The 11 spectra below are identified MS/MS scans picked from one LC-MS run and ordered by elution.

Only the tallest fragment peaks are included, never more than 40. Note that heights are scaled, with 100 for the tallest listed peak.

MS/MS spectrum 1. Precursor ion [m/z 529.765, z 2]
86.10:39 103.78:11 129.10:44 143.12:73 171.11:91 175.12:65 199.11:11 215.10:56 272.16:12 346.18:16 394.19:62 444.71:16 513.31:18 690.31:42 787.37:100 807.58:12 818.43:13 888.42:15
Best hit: GITPTQN(deam)GNR
Confidence in the match: probable, 90%
Competing matches: GITPTQ(deam)NGNR, outside chance, 5%
Theoretical neutral mass: 1057.5152 Da; Order taken from the database: G1-I2, T5-N7, G8-N9
Explained peaks for the leading candidate:
86.10 → immonium L/I
143.12 → a2
171.11 → b2
175.12 → y1
199.11 → int TP
272.16 → b3
346.18 → y3
394.19 → y7++
444.71 → y8++
690.31 → y6
787.37 → y7
888.42 → y8

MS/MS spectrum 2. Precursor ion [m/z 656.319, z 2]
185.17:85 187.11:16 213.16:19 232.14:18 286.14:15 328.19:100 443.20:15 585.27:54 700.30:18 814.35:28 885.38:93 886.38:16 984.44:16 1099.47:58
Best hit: LVDVANN(deam)THDGR
Confidence in the match: secure, 98%
Competing matches: none
Theoretical neutral mass: 1310.6215 Da; Order taken from the database: L1-V2, T8-D10, G11-R12
Explained peaks:
185.17 → a2
213.16 → b2
232.14 → y2
286.14 → int DVA
328.19 → b3
443.20 → y8++
585.27 → y5
700.30 → y6
814.35 → y7
885.38 → y8
984.44 → y9
1099.47 → y10

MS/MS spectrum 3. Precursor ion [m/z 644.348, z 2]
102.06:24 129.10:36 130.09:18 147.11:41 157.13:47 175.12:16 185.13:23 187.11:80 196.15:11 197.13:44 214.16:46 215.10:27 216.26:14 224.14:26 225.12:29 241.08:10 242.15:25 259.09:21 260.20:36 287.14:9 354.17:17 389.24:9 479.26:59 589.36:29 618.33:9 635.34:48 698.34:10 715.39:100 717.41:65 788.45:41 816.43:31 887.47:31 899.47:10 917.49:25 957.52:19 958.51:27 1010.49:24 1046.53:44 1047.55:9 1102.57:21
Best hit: AIGSAATPPAGFAR selected as M+1
Confidence in the match: secure, 99%
Competing matches: none
Theoretical neutral mass: 1285.6779 Da; Order taken from the database: A1-I2, P9-A13
Explained peaks:
157.13 → a2
175.12 → y1
185.13 → b2
214.16 → a3
224.14 → b3-H2O
242.15 → b3
287.14 → int GSAA
618.33 → y6
635.34 → prec-NH3++
715.39 → y7
816.43 → y8
887.47 → y9
958.51 → y10
1102.57 → y12
Probably co-isolated: QLEEAGATVELK (2+), giving y1 147.11, y2 260.20, y3 389.24, y5 589.36, y7 717.41, y8 788.45, y9 917.49

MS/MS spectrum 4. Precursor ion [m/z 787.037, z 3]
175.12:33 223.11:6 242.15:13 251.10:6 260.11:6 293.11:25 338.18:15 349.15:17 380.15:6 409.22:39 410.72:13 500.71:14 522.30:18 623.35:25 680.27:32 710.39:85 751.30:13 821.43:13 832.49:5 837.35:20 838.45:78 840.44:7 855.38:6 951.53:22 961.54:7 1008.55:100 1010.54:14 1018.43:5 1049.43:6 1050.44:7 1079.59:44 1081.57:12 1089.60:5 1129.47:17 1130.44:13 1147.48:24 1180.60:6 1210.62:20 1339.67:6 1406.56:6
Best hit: QGYYNAASYEMAGLQSTIAYR selected as M+2
Confidence in the match: secure, 99%
Competing matches: none
Theoretical neutral mass: 2356.0794 Da; Order taken from the database: Q1-Y3, Y4-S8
Explained peaks:
175.12 → y1
223.11 → int SY-CO
242.15 → int LQ
251.10 → int SY
260.11 → int MAG
293.11 → int YE
338.18 → y2
349.15 → b3
380.15 → int SYE
409.22 → y3
410.72 → y7-H2O++
522.30 → y4
623.35 → y5
680.27 → b6-NH3
710.39 → y6
751.30 → b7-NH3
821.43 → y7-NH3
837.35 → b8-H2O
838.45 → y7
855.38 → b8
951.53 → y8
1008.55 → y9
1018.43 → b9
1079.59 → y10
1129.47 → b10-H2O
1130.44 → b10-NH3
1147.48 → b10
1210.62 → y11
1339.67 → y12
1406.56 → b13

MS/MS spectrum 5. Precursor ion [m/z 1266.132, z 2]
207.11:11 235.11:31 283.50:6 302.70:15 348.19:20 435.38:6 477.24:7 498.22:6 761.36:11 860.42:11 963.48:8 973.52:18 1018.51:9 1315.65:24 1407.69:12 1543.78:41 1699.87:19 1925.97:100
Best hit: YAIEQPEGVDINEVIVRPTAADM selected as M+1
Confidence in the match: secure, 99%
Competing matches: none
Theoretical neutral mass: 2529.2421 Da; Order taken from the database: Y1-A2, P6-E7, G8-V9, D10-I11, N12-V14, P18-M23
Explained peaks:
207.11 → a2
235.11 → b2
348.19 → b3
477.24 → b4
498.22 → int PEGVD
761.36 → y7
860.42 → y8
963.48 → y18++
973.52 → y9
1018.51 → y19-H2O++
1315.65 → y12
1543.78 → y14
1699.87 → y16
1925.97 → b17

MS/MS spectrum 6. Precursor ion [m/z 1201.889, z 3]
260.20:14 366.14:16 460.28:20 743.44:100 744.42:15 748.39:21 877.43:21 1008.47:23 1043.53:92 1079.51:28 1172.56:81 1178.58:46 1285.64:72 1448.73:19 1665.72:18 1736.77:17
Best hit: YRSDLIEMAVEQDDAAM(ox)EAYLEGNEPSVAELK selected as M+1
Confidence in the match: probable, 90%
Competing matches: none
Theoretical neutral mass: 3601.6440 Da; Order taken from the database: Y1-I6, E11-D14, A16-A19, G23-E25, P26-V28, A29-E30, L31-K32
Explained peaks:
260.20 → y2
460.28 → y4
743.44 → y7
748.39 → b6
877.43 → b7
1008.47 → b8
1043.53 → y10
1079.51 → b9
1172.56 → y11
1178.58 → b10
1285.64 → y12
1448.73 → y13
1665.72 → b14
1736.77 → b15

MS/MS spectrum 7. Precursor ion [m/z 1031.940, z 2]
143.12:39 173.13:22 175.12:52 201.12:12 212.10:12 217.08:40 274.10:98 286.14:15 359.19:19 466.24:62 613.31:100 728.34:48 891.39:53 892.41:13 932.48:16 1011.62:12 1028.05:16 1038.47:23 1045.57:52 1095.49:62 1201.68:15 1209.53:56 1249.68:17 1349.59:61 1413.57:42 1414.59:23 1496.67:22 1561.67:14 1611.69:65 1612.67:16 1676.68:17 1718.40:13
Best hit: SEGIDFGM(ox)NGFYDFGSFR selected as M+1
Confidence in the match: secure, 98%
Competing matches: none
Theoretical neutral mass: 2060.8574 Da; Order taken from the database: S1-E2, I4-M8, F11-Y12, G15-F17
Explained peaks:
175.12 → y1
217.08 → b2
274.10 → b3
286.14 → int GID
466.24 → y4
613.31 → y5
728.34 → y6
1038.47 → y8
1095.49 → y9
1209.53 → y10
1349.59 → y12-CH4SO
1611.69 → y14-CH4SO
1676.68 → b16-CH4SO

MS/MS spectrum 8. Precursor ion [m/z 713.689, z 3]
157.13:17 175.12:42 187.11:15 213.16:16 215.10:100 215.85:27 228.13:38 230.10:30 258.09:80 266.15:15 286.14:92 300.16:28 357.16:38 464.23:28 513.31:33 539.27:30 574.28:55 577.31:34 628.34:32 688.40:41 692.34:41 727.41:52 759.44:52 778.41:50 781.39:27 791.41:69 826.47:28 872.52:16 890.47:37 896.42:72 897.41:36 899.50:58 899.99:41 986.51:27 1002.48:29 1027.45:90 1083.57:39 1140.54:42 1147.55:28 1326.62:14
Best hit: VLMQDFTGVPC(cam)VVDLAAM(ox)R selected as M+1
Confidence in the match: probable, 90%
Competing matches: none
Theoretical neutral mass: 2137.0370 Da; Order taken from the database: V1-L2, M3-V9, P10-C11, A16-M18
Explained peaks:
175.12 → y1
213.16 → b2
300.16 → int DLA
357.16 → int VPC(cam)
464.23 → y4
513.31 → y5-CH4SO
574.28 → y10++
577.31 → y5
628.34 → y6-CH4SO
692.34 → y6
727.41 → y7-CH4SO
791.41 → y7
890.47 → y8
986.51 → y9-CH4SO
1083.57 → y10-CH4SO

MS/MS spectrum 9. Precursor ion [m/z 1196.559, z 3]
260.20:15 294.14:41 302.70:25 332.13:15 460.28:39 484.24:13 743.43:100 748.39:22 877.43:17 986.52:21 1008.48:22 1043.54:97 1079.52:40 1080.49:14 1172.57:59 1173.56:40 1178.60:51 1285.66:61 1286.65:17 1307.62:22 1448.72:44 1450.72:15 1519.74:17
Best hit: YRSDLIEMAVEQDDAAMEAYLEGNEPSVAELK selected as M+1
Confidence in the match: probable, 90%
Competing matches: none
Theoretical neutral mass: 3585.6491 Da; Order taken from the database: Y1-I6, Q12-E18, N24-E25, P26-V28, A29-E30, L31-K32
Explained peaks:
260.20 → y2
332.13 → int EMA
460.28 → y4
484.24 → int PSVAE
743.43 → y7
748.39 → b6
877.43 → b7
986.52 → y9
1008.48 → b8
1043.54 → y10
1079.52 → b9
1172.57 → y11
1178.60 → b10
1285.66 → y12
1307.62 → b11
1448.72 → y13
1519.74 → y14

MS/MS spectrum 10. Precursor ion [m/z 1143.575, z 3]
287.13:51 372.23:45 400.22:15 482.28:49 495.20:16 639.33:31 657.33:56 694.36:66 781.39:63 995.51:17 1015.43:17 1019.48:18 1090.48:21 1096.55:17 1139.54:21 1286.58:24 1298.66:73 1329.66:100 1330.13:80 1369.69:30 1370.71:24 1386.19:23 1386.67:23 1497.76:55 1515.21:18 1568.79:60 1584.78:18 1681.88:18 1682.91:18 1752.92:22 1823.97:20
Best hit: SAAGIWALPDGEAMYAAALAQATTTTLSPDAVHR selected as M+1
Confidence in the match: probable, 90%
Competing matches: none
Theoretical neutral mass: 3426.6878 Da; Order taken from the database: S1-G4, W6-A7, P9-A16, T26-L27, P29-D30, A31-R34
Explained peaks:
287.13 → b4
372.23 → a5
400.22 → b5
482.28 → y4
639.33 → b7-H2O
657.33 → b7
694.36 → y6
781.39 → y7
995.51 → y9
1096.55 → y10
1298.66 → y12
1329.66 → y26++
1369.69 → y13
1386.19 → y27++
1497.76 → y14
1568.79 → y15
1681.88 → y16
1752.92 → y17
1823.97 → y18

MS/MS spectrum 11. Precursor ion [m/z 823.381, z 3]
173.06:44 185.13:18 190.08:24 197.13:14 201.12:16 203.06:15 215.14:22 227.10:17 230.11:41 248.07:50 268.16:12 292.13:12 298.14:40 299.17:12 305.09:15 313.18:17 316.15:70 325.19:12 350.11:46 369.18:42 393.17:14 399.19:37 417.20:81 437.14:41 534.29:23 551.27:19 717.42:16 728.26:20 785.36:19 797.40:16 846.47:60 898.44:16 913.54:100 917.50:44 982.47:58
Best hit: SDITPEAASILDNAITQYQSC(cam)GN
Confidence in the match: probable, 90%
Competing matches: none
Theoretical neutral mass: 2467.1173 Da; Peptide ends: one end was not made by the enzyme; Order taken from the database: S1-D2, P5-A8, S9-Q17, Y18-Q19, G22-N23
Explained peaks:
173.06 → y2-NH3
190.08 → y2
203.06 → b2
230.11 → int AAS
298.14 → b3-H2O
299.17 → int NAI
305.09 → int SC(cam)G
316.15 → b3
350.11 → y3
369.18 → int PEAA
393.17 → int TQY
399.19 → b4-H2O
417.20 → b4
437.14 → y4
728.26 → y6
785.36 → b8

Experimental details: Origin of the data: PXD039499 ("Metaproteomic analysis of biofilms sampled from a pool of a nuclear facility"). Bead-beating extraction, short SDS-PAGE band, reduction and alkylation, trypsin digestion; nanoLC on C18, 60 min gradient, Q Exactive HF data-dependent top20. Sample conditions: organism: biofilm bacterial community (Sphingomonas, Caulobacter, Acidovorax); material: biofilm scraped from pool wall; setting: storage pool for radioactive materials in a nuclear facility. Proteins were cut into peptides with trypsin. The measurements were made on Q Exactive HF.